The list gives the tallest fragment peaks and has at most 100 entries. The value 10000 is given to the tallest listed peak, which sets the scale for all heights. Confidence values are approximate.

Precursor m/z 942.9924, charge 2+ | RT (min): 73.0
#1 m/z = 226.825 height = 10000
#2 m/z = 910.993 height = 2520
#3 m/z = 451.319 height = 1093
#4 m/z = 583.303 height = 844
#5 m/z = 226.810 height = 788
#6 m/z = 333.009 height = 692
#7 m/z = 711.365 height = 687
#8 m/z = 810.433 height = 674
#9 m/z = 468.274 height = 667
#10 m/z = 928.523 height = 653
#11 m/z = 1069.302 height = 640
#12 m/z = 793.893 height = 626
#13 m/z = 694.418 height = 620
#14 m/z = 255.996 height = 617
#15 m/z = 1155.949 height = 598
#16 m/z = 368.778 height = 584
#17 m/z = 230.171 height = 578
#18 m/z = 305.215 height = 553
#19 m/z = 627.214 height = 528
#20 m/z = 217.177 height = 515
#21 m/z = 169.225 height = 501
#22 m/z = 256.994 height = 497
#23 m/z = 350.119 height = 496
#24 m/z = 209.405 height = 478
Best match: (tmtpro)-YDQVM(ox)SFGWK(tmtpro)
Confidence: 99%
Mods: a TMTpro tag on the N-terminus, oxidation on M5 and a TMTpro tag on K10
Elemental formula: C75[13C]14H131N15[15N]4O23S
Calculated monoisotopic mass: 1883.9737 Da
Error: -1.8 ppm
Share of listed intensity explained: 31%
Cleavages seen: 7 of 9
Order not fixed by the main ion series: S6-F7, G8-W9
Interpreted peaks:
m/z 910.993: precursor-CH4SO++
m/z 451.319: y1
m/z 583.303: b2
m/z 711.365: b3
m/z 810.433: b4
m/z 468.274: b1
m/z 928.523: y5
m/z 694.418: y3
m/z 305.215: cleaved tag

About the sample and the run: Proteins were digested with trypsin. These spectra were measured on Orbitrap Fusion Lumos.